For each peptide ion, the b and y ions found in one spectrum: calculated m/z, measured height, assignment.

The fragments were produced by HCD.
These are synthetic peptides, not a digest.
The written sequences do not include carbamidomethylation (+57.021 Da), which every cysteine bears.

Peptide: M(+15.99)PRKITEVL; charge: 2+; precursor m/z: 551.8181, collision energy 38
132.102 59 y1+
231.170 43 y2+
321.691 10 b5++
372.215 12 b6++
401.197 16 b3+
436.737 32 b7++
486.271 14 b8++
529.292 32 b4+
642.376 48 b5+
743.423 25 b6+
872.466 100 b7+
971.534 14 b8+

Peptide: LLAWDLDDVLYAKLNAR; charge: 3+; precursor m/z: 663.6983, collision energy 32
175.119 9 y1+
227.175 100 b2+
246.156 9 y2+
298.213 21 b3+
301.193 1 y5++
336.711 1 y6++
360.199 15 y3+
418.243 5 y7++
473.283 23 y4+
474.785 7 y8++
484.292 2 b4+
524.319 8 y9++
581.833 11 y10++
599.319 3 b5+
601.378 20 y5+
639.346 18 y11++
672.415 38 y6+
695.888 34 y12++
753.402 62 y13++
835.478 53 y7+
846.441 45 y14++
881.960 68 y15++
938.502 10 y16++
942.457 1 b8+
948.562 45 y8+
1041.525 1 b9+
1047.631 12 y9+
1162.658 11 y10+
1277.685 18 y11+
1390.769 6 y12+
1505.796 9 y13+

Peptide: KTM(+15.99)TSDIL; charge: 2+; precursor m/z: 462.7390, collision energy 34
132.102 100 y1+
230.150 2 b2+
239.620 1 b4++
245.186 6 y2+
283.136 1 b5++
340.650 1 b6++
377.185 6 b3+
478.233 4 b4+
565.265 6 b5+
680.292 95 b6+
793.376 22 b7+

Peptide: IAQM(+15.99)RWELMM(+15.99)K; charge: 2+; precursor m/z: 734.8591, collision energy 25
147.113 62 y1+
294.148 100 y2+
425.189 47 y3+
522.768 31 b8++
538.273 55 y4+
642.799 43 y9++
667.315 23 y5+
678.317 22 y10++
802.403 17 b6+
853.395 21 y6+
931.445 62 b7+
1044.530 62 b8+
1175.570 86 b9+
1322.605 27 b10+

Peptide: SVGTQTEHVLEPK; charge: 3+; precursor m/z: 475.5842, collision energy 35
147.113 27 y1+
187.108 31 b2+
244.166 100 y2+
361.713 4 y6++
373.208 6 y3+
470.230 2 b9++
476.759 5 y8++
486.292 10 y4+
540.788 5 y9++
585.361 6 y5+
591.312 5 y10++
619.822 24 y11++
722.420 11 y6+
851.462 7 y7+
952.510 12 y8+
1080.568 3 y9+